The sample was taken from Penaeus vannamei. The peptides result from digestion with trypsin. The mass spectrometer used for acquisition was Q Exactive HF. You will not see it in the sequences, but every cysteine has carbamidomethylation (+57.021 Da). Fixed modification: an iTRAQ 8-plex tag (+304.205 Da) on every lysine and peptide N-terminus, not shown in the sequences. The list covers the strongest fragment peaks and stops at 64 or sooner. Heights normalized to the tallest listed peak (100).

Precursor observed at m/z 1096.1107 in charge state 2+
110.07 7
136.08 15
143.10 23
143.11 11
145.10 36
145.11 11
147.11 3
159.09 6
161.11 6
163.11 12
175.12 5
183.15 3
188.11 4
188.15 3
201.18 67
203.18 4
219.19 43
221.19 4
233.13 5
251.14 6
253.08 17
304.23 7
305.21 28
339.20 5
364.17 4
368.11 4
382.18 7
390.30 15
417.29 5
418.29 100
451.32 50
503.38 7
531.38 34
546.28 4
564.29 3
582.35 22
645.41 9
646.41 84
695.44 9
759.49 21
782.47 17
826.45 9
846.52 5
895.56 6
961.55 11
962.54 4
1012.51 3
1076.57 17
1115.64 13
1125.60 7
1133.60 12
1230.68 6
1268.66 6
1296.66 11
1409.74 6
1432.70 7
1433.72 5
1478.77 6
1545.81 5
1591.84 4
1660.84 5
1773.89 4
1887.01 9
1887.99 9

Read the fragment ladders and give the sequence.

The precursor is at m/z 1096.1107, its charge is 2+, and its neutral mass is 2190.207 Da.

y series, C-terminal end first, starting from the mass of water plus a proton (19.018):
y1 451.32: +432.30 = K(+304.21)
y2 582.35: +131.03 = M
y3 695.44: +113.09 = L/I
y4 782.47: +87.03 = S
y5 895.56: +113.09 = L/I
y7 1115.64: +220.08 = perhaps G + Y (order unknown)
y8 1230.68: +115.04 = D
y 1545.81: +315.13 = perhaps E + W (order unknown)
y 1660.84: +115.03 = D
Taking the last y ion from MH+ leaves 530.37 = perhaps L/I + L/I, after taking off the terminal +304.21

b ladder (N-terminus first), start = proton (1.007):
b1 418.29: +417.28 = L/I with the terminal +304.21
b2 531.38: +113.09 = L/I
b3 646.41: +115.03 = D
b4 759.49: +113.08 = L/I
b5 846.52: +87.03 = S
b6 961.55: +115.03 = D
b7 1076.57: +115.02 = D
b8 1133.60: +57.03 = G
b9 1296.66: +163.06 = Y
b10 1409.74: +113.08 = L/I

For the matched peptide, LIDISDDGYLSLMK, the calculated mass is 2190.207 Da. The steps do not tell L from I, so the letters chosen there are not shown by the ladders.

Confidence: 0.99
Matched peaks:
immonium Y	136.08
a1	390.30
b1	418.29
y1	451.32
a2	503.38
b2	531.38
y2	582.35
b3	646.41
y3	695.44
b4	759.49
y4	782.47
b5	846.52
y5	895.56
b6	961.55
b7	1076.57
y7	1115.64
b8	1133.60
y8	1230.68
a9	1268.66
b9	1296.66
b10	1409.74
b11-18	1478.77
y11	1545.81
b12-18	1591.84
y12	1660.84
y13	1773.89